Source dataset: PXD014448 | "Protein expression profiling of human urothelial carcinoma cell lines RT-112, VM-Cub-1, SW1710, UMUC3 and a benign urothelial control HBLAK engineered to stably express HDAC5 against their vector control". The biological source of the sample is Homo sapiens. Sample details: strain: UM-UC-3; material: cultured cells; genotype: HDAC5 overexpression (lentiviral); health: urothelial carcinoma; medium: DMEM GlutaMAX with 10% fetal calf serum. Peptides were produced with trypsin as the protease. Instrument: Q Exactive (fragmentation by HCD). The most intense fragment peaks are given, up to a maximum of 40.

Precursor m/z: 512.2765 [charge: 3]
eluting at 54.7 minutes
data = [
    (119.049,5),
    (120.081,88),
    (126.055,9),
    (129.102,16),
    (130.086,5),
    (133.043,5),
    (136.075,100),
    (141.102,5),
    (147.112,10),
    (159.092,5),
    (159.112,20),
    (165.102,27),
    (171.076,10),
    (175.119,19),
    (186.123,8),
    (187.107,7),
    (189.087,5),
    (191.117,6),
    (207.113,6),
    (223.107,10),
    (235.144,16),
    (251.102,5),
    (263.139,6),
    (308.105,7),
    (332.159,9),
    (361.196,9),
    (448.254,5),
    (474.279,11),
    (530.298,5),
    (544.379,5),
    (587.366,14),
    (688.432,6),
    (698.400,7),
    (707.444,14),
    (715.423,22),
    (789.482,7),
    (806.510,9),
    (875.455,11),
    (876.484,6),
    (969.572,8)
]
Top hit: ESYSVYVYK(+57.02)VLK
Probability: 40%
Measured neutral mass: 1533.808 Da
Assigned peaks: immonium Y = 136.075; y1-H2O = 129.102; y5 = 707.444; y1 = 147.112; y6 = 806.510; y7 = 969.572; y6-NH3 = 789.482; y1-NH3 = 130.086; internal VYK(+57.02) = 448.254; a2 = 189.087; y4 = 544.379